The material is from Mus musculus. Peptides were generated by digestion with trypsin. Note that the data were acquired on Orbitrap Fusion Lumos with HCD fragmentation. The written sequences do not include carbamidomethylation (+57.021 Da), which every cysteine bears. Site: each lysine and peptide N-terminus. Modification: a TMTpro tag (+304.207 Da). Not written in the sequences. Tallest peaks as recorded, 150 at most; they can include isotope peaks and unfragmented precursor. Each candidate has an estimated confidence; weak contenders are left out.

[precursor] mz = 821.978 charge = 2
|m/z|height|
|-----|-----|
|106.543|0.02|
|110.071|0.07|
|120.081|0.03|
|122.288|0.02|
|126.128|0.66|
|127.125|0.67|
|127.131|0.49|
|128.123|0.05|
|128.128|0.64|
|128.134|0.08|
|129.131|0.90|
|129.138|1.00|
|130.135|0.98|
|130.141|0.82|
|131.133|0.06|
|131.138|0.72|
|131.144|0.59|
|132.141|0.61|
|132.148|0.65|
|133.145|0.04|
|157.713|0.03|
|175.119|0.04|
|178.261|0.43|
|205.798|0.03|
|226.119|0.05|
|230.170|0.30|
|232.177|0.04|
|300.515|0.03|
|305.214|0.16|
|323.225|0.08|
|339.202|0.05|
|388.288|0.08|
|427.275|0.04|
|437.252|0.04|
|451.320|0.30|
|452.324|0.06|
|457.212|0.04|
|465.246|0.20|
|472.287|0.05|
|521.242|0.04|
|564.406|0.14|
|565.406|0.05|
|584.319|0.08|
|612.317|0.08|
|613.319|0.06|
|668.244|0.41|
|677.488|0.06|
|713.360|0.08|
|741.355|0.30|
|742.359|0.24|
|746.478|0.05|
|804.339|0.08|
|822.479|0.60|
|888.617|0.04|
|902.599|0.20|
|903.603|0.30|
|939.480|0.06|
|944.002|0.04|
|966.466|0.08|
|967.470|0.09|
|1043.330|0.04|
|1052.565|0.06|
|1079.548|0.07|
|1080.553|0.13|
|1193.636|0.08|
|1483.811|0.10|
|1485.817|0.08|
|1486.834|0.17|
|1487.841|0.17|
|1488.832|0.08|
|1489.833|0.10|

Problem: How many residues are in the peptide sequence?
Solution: Its length is 8 residues.

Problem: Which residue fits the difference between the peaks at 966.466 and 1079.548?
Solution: The two peaks differ by 113.082; this matches leucine or isoleucine (L/I), residue mass 113.084.

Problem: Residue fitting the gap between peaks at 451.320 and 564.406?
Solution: The gap is 113.086, which matches leucine or isoleucine (L/I), residue mass 113.084.

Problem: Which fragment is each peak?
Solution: 451.320 (y1 +K), 564.406 (y2 +L), 677.488 (y3 +L), 902.599 (y5 +PQ), 465.246 (b1 +C), 612.317 (b2 +F), 741.355 (b3 +E), 966.466 (b5 +PQ), 1079.548 (b6 +L), 437.252 (a1), 584.319 (a2), 713.360 (a3), 339.202 (internal-PQL), 120.081 (immonium F), 305.214 (cleaved tag), 126.128 (tag reporter), 127.125 (tag reporter), 127.131 (tag reporter), 128.123 (tag reporter), 128.128 (tag reporter), 128.134 (tag reporter), 129.131 (tag reporter), 129.138 (tag reporter), 130.135 (tag reporter), 130.141 (tag reporter), 131.133 (tag reporter), 131.138 (tag reporter), 131.144 (tag reporter), 132.141 (tag reporter), 132.148 (tag reporter), 133.145 (tag reporter), 452.324 (y1 13C), 565.406 (y2 13C), 613.319 (b2 13C), 742.359 (b3 13C), 967.470 (b5 13C)

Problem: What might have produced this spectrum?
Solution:
  CFEPQLLK, 99%